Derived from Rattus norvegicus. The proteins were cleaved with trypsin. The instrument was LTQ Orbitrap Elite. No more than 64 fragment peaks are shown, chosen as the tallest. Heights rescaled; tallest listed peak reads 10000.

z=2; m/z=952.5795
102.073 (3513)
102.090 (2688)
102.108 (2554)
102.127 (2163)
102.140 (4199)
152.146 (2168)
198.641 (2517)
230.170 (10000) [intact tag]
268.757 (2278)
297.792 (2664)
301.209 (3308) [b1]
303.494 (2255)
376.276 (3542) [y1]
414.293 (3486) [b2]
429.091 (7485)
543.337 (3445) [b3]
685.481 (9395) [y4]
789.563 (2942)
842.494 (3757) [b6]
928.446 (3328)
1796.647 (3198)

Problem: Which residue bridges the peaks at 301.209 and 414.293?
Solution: A residue mass of 113.084, that of leucine or isoleucine (L/I), matches the observed gap of 113.084.

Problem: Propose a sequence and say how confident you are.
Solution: [TMT6plex]-ALEVAEYLTPVLK[TMT6plex] [0.99]

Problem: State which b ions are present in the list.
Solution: b1, b2, b3 and b6.

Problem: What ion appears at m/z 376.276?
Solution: m/z 376.276 corresponds to y1, i.e. the last residue (K), charge 1+.

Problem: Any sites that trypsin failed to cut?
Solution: None were missed.